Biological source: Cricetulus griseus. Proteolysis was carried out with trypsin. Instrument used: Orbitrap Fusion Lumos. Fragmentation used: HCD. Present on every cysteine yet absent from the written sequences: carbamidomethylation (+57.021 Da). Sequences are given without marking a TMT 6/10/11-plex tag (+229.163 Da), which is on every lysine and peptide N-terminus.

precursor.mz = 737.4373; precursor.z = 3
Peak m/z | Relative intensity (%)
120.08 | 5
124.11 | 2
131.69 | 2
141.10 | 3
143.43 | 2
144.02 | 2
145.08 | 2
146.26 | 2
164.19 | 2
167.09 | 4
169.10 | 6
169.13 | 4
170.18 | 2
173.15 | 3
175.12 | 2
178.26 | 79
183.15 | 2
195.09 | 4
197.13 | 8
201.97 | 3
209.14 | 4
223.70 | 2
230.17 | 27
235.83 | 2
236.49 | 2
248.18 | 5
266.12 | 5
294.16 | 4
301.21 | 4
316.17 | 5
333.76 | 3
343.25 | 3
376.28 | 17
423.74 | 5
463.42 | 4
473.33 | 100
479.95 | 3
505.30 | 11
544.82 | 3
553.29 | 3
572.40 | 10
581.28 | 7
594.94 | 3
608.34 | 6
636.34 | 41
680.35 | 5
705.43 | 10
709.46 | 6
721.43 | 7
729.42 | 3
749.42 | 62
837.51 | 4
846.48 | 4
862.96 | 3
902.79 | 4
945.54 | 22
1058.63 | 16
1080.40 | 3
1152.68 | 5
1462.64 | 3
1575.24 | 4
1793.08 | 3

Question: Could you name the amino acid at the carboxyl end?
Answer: Lysine [K].

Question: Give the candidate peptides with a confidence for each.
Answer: AFGMIPVLPAFAGHVPK (99%)

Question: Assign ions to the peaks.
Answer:
120.08	imm F
141.10	internal-PA-CO
167.09	internal-GH-CO
169.10	internal-PA
169.13	internal-PV-CO
195.09	internal-GH
197.13	internal-PV
230.17	cleaved tag
266.12	internal-AGH
294.16	internal-GHV
301.21	b1+
316.17	internal-PAF
376.28	y1+
473.33	y2+
505.30	b3+
572.40	y3+
581.28	internal-PAFAGH
608.34	a4+
636.34	b4+
709.46	y4+
721.43	a5+
749.42	b5+
837.51	y6+
846.48	b6+
945.54	b7+
1058.63	b8+
1152.68	y9+

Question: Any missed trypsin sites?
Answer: Missed cleavages: none.

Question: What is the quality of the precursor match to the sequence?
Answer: Using the theoretical m/z of 737.4357, one obtains an error of +2.2 ppm.

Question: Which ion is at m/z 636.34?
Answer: The ion b4+ gives the peak at m/z 636.34; it corresponds to the first 4 residues (AFGM), charge 1+.